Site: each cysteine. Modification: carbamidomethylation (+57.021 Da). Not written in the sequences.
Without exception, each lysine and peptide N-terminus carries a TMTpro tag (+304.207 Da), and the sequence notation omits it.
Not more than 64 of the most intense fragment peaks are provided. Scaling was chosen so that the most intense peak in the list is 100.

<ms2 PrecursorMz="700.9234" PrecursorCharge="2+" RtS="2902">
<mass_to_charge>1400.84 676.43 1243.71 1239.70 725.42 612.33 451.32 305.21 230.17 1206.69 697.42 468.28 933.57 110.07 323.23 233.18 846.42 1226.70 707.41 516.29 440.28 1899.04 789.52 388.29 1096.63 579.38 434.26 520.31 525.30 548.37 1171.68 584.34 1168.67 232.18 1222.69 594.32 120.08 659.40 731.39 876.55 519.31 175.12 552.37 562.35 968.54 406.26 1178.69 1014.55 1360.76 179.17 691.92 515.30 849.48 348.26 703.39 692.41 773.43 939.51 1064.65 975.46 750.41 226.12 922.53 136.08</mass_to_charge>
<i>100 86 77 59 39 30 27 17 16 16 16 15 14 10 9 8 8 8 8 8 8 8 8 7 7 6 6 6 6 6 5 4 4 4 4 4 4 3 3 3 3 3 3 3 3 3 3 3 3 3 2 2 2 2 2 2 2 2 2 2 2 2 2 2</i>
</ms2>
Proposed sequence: YGSLPQK
P(correct): 0.99
Mods: only the fixed ones
Chemical formula: C52[13C]14H107N11[15N]4O17
Calculated monoisotopic mass: 1399.8320 Da
Error: +0.1 ppm
Matched intensity: 55%
Backbone bonds with an ion: 6 of 6
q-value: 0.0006
Protein: Myelin basic protein (Mbp, P02688)
Measured neutral mass: 1399.832 Da
Termini: one end was not made by the enzyme
Peak annotations:
Y immonium: 136.08
intact tag: 305.21
a1+: 440.28
y1+: 451.32
b1+: 468.28
b2+: 525.30
y2-NH3+: 562.35
y2+: 579.38
a3+: 584.34
b3-H2O+: 594.32
b3+: 612.33
y3-NH3+: 659.40
y3+: 676.43
parent-H2O++: 691.92
parent-NH3++: 692.41
a4+: 697.42
b4-H2O+: 707.41
b4+: 725.42
y4+: 789.52
y5+: 876.55
y6+: 933.57
parent+: 1400.84

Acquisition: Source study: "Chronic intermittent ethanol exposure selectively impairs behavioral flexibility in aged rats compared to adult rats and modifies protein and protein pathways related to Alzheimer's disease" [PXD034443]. The sample is from Rattus norvegicus. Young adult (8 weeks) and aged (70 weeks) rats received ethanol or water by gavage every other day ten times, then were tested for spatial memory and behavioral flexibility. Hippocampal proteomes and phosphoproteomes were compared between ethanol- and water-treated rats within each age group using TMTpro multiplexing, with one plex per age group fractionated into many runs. Sample conditions: material: hippocampus; time: aged (70 weeks old at start); tmt mix: ethanol gavage and water gavage rats; fraction: 12. Digestion protease: trypsin. The instrument was Q Exactive HF.